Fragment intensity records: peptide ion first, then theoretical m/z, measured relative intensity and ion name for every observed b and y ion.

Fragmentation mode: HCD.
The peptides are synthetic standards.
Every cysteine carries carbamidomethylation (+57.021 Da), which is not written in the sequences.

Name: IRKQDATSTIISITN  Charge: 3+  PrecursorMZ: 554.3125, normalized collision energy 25
133.061 (100.0) (y1)
234.108 (97.4) (y2)
263.677 (0.5) (b4^2)
270.192 (3.0) (b2)
321.190 (0.9) (b5^2)
347.193 (3.1) (y3)
356.709 (0.9) (b6^2)
407.233 (0.9) (b7^2)
434.225 (2.9) (y4)
450.749 (0.5) (b8^2)
501.272 (8.4) (b9^2)
526.346 (3.1) (b4)
547.309 (1.2) (y5)
557.814 (36.0) (b10^2)
614.356 (35.4) (b11^2)
641.373 (2.4) (b5)
657.872 (73.8) (b12^2)
712.410 (1.4) (b6)
714.414 (38.7) (b13^2)
764.938 (54.1) (b14^2)
813.458 (2.1) (b7)
900.490 (1.1) (b8)
1001.537 (1.3) (b9)
1114.621 (3.4) (b10)
1227.706 (2.1) (b11)
1314.738 (1.1) (b12)

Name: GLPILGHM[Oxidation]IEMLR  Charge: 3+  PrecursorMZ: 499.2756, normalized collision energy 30
171.113 (12.5) (b2)
175.119 (8.6) (y1)
268.166 (3.0) (b3)
288.203 (3.9) (y2)
331.189 (1.0) (y5^2)
381.250 (4.1) (b4)
404.706 (4.6) (y6^2)
419.243 (10.4) (y3)
473.236 (26.2) (y7^2)
501.747 (30.6) (y8^2)
548.286 (18.4) (y4)
558.289 (100.0) (y9^2)
614.831 (38.0) (y10^2)
661.370 (19.7) (y5)
663.357 (58.9) (y11^2)
808.406 (9.0) (y6)
945.464 (2.6) (y7)
1002.486 (7.4) (y8)
1115.570 (4.3) (y9)

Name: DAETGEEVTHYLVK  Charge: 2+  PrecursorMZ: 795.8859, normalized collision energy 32
147.113 (42.7) (y1)
187.071 (100.0) (b2)
246.181 (31.0) (y2)
316.114 (61.9) (b3)
359.265 (19.1) (y3)
417.162 (26.3) (b4)
430.255 (0.9) (y7^2)
474.183 (6.5) (b5)
494.777 (3.0) (y8^2)
522.329 (26.0) (y4)
535.225 (0.9) (b10^2)
559.298 (3.5) (y9^2)
587.809 (14.4) (y10^2)
603.226 (6.6) (b6)
616.757 (0.4) (b11^2)
638.333 (36.7) (y11^2)
659.388 (22.9) (y5)
673.299 (0.6) (b12^2)
702.854 (13.2) (y12^2)
732.268 (6.0) (b7)
738.372 (6.6) (y13^2)
760.435 (38.2) (y6)
831.337 (2.6) (b8)
859.504 (24.0) (y7)
932.384 (2.1) (b9)
988.546 (28.1) (y8)
1069.443 (5.8) (b10)
1117.589 (13.2) (y9)
1174.610 (45.9) (y10)
1232.507 (8.8) (b11)
1275.658 (30.6) (y11)
1345.591 (8.8) (b12)
1404.701 (4.4) (y12)
1444.659 (6.4) (b13)

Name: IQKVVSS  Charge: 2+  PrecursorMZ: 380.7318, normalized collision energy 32
106.050 (77.6) (y1)
193.082 (100.0) (y2)
235.160 (2.9) (b4^2)
242.150 (65.8) (b2)
292.150 (9.5) (y3)
370.245 (17.4) (b3)
391.219 (2.5) (y4)
469.313 (50.3) (b4)
519.314 (74.8) (y5)
568.382 (10.4) (b5)
647.372 (32.7) (y6)

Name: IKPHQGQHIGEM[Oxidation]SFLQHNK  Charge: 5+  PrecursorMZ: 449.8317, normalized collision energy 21
147.113 (5.3) (y1)
199.611 (2.3) (y3^2)
238.653 (9.5) (b4^2)
242.186 (13.0) (b2)
261.156 (11.7) (y2)
263.640 (3.2) (y4^2)
302.682 (3.8) (b5^2)
309.503 (7.9) (b8^3)
320.182 (8.0) (y5^2)
347.198 (9.0) (b9^3)
393.716 (1.8) (y6^2)
395.222 (14.8) (b7^2)
398.215 (21.9) (y3)
409.219 (4.5) (b11^3)
437.233 (100.0) (y7^2)
440.552 (32.6) (y11^3)
458.231 (26.3) (b12^3)
463.751 (62.6) (b8^2)
476.298 (5.5) (b4)
486.238 (17.6) (y12^3)
487.242 (23.3) (b13^3)
510.750 (6.1) (y8^2)
526.273 (29.7) (y4)
536.265 (7.3) (b14^3)
547.932 (11.4) (y14^3)
548.804 (1.4) (b10^2)
575.271 (3.8) (y9^2)
590.618 (9.0) (y15^3)
603.782 (59.0) (y10^2)
613.325 (4.8) (b11^2)
636.304 (11.1) (y16^3)
639.357 (30.5) (y5)
660.324 (10.6) (y11^2)
668.655 (3.5) (y17^3)
686.843 (6.8) (b12^2)
730.359 (13.8) (b13^2)
786.426 (3.2) (y6)
803.893 (7.2) (b14^2)
873.458 (2.5) (y7)

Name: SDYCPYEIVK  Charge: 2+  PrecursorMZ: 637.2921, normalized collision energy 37
147.113 (26.8) (y1)
203.066 (38.2) (b2)
246.181 (24.6) (y2)
359.265 (27.3) (y3)
366.130 (23.0) (b3)
374.716 (6.6) (y6^2)
454.731 (4.7) (y7^2)
488.308 (22.9) (y4)
526.160 (1.2) (b4)
623.213 (0.5) (b5)
651.371 (14.1) (y5)
748.424 (100.0) (y6)
908.455 (18.8) (y7)
915.319 (0.4) (b7)
1071.518 (3.8) (y8)
1186.545 (0.5) (y9)